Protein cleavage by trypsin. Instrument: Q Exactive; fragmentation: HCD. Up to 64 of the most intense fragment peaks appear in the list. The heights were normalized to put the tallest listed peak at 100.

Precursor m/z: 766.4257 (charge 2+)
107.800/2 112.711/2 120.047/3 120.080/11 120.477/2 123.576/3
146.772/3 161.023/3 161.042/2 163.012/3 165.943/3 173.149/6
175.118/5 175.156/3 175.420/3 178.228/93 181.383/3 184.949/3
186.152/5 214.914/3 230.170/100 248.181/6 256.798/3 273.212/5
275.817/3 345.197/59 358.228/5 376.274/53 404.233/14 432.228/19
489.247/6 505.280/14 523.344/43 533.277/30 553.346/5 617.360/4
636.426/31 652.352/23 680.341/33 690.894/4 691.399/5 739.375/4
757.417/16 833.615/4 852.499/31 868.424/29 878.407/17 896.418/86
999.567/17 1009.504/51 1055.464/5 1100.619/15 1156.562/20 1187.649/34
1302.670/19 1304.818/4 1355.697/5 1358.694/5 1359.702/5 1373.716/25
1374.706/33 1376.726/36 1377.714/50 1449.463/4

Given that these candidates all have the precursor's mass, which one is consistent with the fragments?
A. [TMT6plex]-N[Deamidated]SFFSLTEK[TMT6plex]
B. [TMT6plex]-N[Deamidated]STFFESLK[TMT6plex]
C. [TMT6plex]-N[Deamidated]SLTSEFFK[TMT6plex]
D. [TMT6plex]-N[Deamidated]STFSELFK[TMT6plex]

The answer is D. The matched b and y ions number 6 for A, 10 for B, 8 for C and 14 for D.

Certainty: 99%
Assigned peaks: 376.274 -> y1 | 523.344 -> y2 | 636.426 -> y3 | 852.499 -> y5 | 999.567 -> y6 | 1100.619 -> y7 | 1187.649 -> y8 | 345.197 -> b1 | 432.228 -> b2 | 533.277 -> b3 | 680.341 -> b4 | 896.418 -> b6 | 1009.504 -> b7 | 1156.562 -> b8 | 878.407 -> b6-H2O | 404.233 -> a2 | 505.280 -> a3 | 652.352 -> a4 | 868.424 -> a6 | 757.417 -> precursor-H2O++ | 120.080 -> imm. F | 230.170 -> whole tag